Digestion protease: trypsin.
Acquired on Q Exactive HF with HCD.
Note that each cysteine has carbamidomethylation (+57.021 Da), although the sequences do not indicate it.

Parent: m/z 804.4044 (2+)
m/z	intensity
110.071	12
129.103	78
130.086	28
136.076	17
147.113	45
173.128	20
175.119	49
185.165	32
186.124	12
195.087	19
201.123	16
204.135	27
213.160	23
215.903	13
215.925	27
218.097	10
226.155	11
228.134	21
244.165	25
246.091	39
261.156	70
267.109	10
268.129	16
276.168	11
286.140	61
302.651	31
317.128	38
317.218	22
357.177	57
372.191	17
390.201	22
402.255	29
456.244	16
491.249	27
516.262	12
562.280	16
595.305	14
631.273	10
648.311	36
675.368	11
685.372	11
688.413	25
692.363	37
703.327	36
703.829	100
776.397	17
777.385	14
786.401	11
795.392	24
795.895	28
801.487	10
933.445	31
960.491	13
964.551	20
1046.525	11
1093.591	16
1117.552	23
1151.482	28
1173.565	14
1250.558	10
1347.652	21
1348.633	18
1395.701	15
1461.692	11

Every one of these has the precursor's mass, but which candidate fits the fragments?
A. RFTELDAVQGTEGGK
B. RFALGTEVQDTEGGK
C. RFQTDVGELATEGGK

Option C, RFQTDVGELATEGGK.

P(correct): 99%
Assigned peaks:
y1-H2O	129.103
y1-NH3	130.086
y1	147.113
y2-H2O	186.124
y2	204.135
y3	261.156
int VGE-H2O	268.129
int VGE	286.140
y4-H2O	372.191
y4	390.201
y5	491.249
b4-NH3	516.262
y6	562.280
b5-NH3	631.273
b5	648.311
y7	675.368
b7-H2O	786.401
precursor-H2O 2+	795.392
precursor-NH3 2+	795.895
b8	933.445
y10	960.491
b9	1046.525
b10	1117.552
b12	1347.652
b14	1461.692